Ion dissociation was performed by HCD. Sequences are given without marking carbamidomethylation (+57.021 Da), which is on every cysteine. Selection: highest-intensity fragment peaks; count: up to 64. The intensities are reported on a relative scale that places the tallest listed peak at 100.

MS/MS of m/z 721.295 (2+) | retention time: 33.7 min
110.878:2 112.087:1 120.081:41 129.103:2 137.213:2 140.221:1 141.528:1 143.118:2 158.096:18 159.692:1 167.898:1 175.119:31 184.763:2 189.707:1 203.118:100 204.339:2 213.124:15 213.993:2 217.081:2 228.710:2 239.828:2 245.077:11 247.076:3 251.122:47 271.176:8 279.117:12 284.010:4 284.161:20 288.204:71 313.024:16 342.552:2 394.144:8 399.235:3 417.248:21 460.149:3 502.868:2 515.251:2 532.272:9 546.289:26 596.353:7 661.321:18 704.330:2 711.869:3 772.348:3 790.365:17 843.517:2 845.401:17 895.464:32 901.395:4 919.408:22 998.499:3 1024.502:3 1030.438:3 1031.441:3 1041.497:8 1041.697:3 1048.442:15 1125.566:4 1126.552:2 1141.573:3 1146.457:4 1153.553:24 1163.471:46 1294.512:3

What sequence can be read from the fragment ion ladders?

For precursor m/z 721.295 and charge 2+: neutral mass 1440.575 Da.

From a start of water plus a proton (19.018), the y ions read from the C-terminal end:
y1 175.119: +156.101 = R
y2 288.204: +113.085 = L/I
y3 417.248: +129.044 = E
y4 532.272: +115.024 = D
y5 661.321: +129.049 = E
y6 790.365: +129.044 = E
y7 919.408: +129.043 = E
y8 1048.442: +129.034 = E
y9 1163.471: +115.029 = D
y10 1294.512: +131.041 = M
What is left from the last y ion to MH+: 147.07 = F

The b series is read from the N-terminus and starts from a proton (1.007):
b2 279.117: +278.110 = a gap that may be D + Y, or F + M (this step gives no order)
b3 394.144: +115.027 = D

Record: peptide FMDEEEEDEIR, matched; mass 1440.571 Da, calculated. The masses do not tell L from I, so that choice is not read from the ladders.

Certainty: 99%
Identified fragments: 175.119 -> y1, 288.204 -> y2, 417.248 -> y3, 532.272 -> y4, 661.321 -> y5, 790.365 -> y6, 919.408 -> y7, 1048.442 -> y8, 1163.471 -> y9, 1294.512 -> y10, 279.117 -> b2, 394.144 -> b3, 271.176 -> y2-NH3, 399.235 -> y3-H2O, 515.251 -> y4-NH3, 772.348 -> y6-H2O, 901.395 -> y7-H2O, 1030.438 -> y8-H2O, 1146.457 -> y9-NH3, 251.122 -> a2, 217.081 -> DE-CO internal, 245.077 -> DE internal, 247.076 -> MD internal, 112.087 -> imm. R-NH3, 120.081 -> imm. F, 1031.441 -> y8-H2O isotope